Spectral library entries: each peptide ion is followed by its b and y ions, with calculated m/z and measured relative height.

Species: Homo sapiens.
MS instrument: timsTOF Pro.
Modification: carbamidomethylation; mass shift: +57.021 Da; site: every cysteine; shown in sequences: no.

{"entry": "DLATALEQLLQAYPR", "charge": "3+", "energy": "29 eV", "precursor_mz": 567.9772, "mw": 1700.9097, "data": [[435.235,49,"y(3)"],[506.272,54,"y(4)"],[585.324,29,"b(6)"],[634.331,79,"y(5)"],[714.367,78,"b(7)"],[747.415,100,"y(6)"],[842.425,48,"b(8)"],[860.499,58,"y(7)"],[988.557,58,"y(8)"],[1117.600,41,"y(9)"],[1230.684,48,"y(10)"],[1267.689,43,"b(12)"]]}

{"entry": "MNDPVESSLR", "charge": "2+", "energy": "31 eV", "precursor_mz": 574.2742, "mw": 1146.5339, "data": [[375.235,33,"y(3)"],[458.170,30,"b(4)"],[462.267,31,"y(4)"],[591.310,35,"y(5)"],[686.281,23,"b(6)"],[690.378,4,"y(6)"],[787.431,100,"y(7)"],[902.458,24,"y(8)"],[1016.501,33,"y(9)"]]}

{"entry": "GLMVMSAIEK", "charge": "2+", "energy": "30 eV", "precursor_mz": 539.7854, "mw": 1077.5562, "data": [[302.153,50,"b(3)"],[401.222,38,"b(4)"],[460.277,49,"y(4)"],[532.262,40,"b(5)"],[547.309,45,"y(5)"],[619.294,53,"b(6)"],[678.349,100,"y(6)"],[777.417,74,"y(7)"],[908.458,83,"y(8)"]]}